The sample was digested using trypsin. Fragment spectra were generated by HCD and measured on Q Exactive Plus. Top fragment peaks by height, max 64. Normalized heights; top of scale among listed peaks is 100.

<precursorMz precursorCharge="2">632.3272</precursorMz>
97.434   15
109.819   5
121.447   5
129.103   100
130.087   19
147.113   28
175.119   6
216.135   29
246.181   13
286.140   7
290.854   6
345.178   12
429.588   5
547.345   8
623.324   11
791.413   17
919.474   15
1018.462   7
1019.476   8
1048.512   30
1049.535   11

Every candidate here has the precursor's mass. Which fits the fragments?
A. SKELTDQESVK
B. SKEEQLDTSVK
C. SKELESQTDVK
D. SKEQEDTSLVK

Answer: D
b and y ions with a match: 7 for A, 7 for B, 7 for C and 9 for D.

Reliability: 99%
Fragment assignments:
129.10: y(1)-H2O+
130.09: y(1)-NH3+
147.11: y(1)+
216.14: b(2)+
246.18: y(2)+
345.18: b(3)+
547.35: y(5)+
623.32: precursor-H2O++
791.41: y(7)+
919.47: y(8)+
1018.46: b(9)+
1048.51: y(9)+